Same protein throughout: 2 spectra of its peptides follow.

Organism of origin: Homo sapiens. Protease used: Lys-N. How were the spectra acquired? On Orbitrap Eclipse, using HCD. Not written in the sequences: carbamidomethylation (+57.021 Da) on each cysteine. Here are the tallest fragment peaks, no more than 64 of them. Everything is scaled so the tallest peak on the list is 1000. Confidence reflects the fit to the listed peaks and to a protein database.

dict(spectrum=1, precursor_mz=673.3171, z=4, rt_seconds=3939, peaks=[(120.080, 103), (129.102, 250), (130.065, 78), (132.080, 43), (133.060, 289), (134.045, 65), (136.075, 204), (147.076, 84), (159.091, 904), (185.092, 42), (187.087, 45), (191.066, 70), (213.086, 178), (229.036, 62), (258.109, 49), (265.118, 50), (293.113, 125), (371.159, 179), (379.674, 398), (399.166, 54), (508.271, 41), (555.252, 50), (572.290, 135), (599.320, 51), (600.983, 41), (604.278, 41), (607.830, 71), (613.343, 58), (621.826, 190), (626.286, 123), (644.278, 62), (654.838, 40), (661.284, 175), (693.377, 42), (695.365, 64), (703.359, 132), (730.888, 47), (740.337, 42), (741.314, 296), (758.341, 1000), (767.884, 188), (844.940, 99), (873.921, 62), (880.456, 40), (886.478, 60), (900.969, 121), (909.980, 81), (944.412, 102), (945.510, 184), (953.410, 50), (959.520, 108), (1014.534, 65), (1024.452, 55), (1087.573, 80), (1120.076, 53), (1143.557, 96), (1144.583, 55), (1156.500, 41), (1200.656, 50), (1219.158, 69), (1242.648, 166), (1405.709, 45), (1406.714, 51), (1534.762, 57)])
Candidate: KKLNECLQEVYEPDWPGRDEAN
Certainty: firm, 99%
Marked peaks:
758.341  y(7)
159.091  imm W
379.674  y(7)^2+
741.314  y(7)-NH3
133.060  y(1)
129.102  b(2)^2+
136.075  imm Y
621.826  b(10)^2+
767.884  b(12)^2+
371.159  y(7)-NH3^2+
213.086  internal PD
661.284  y(6)
1242.648  b(10)
572.290  b(9)^2+
703.359  b(11)^2+
293.113  internal YE
626.286  internal PGRDEA
944.412  y(8)
1014.534  b(8)
873.921  b(14)^2+
886.478  b(7)
1534.762  b(12)
399.166  internal PDW
1406.714  b(11) iso1
265.118  internal YE-CO
555.252  internal PGRDE
258.109  internal QE
1405.709  b(11)
185.092  internal PD-CO
740.337  y(7)-H2O
1156.500  y(10)

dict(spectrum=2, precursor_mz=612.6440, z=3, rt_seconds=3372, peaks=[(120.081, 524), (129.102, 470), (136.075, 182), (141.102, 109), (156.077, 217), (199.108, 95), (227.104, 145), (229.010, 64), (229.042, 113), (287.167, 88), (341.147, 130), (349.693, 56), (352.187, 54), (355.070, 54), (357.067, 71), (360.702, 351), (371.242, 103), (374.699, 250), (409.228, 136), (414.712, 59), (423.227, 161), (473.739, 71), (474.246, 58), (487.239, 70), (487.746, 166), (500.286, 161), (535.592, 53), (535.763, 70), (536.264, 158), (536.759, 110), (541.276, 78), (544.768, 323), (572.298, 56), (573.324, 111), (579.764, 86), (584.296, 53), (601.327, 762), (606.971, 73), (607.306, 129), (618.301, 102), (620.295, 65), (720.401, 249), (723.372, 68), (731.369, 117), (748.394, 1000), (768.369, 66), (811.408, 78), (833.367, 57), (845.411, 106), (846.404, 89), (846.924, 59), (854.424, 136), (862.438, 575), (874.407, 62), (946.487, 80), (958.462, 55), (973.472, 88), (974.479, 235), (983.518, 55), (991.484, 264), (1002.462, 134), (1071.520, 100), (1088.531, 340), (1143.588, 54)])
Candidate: KCRGVFPENFTERVP
Certainty: firm, 99%
Marked peaks:
748.394  b(6)
601.327  b(5)
862.438  y(7)
120.081  imm F
1088.531  b(9)
544.768  b(9)^2+
991.484  y(8)
374.699  b(6)^2+
720.401  a(6)
974.479  b(8)
487.746  b(8)^2+
423.227  b(7)^2+
500.286  y(4)
536.264  b(9)-NH3^2+
227.104  internal PE
854.424  y(14)^2+
341.147  internal PEN
607.306  precursor-NH3^3+ iso1
731.369  b(6)-NH3
845.411  y(7)-NH3
371.242  y(3)
618.301  b(10)^2+
1071.520  b(9)-NH3
199.108  internal PE-CO
973.472  y(8)-H2O
946.487  a(8)
811.408  b(13)^2+
606.971  precursor-NH3^3+
487.239  y(8)-H2O^2+
535.763  b(9)-H2O^2+
414.712  b(7)-NH3^2+
584.296  b(5)-NH3

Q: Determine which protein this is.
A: Myc box-dependent-interacting protein 1 (BIN1, O00499).

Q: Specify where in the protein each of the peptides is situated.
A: KKLNECLQEVYEPDWPGRDEAN (80-101), KCRGVFPENFTERVP (579-593).

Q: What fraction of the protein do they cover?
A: Residues covered: 37; residues in the protein: 593; coverage: 6%.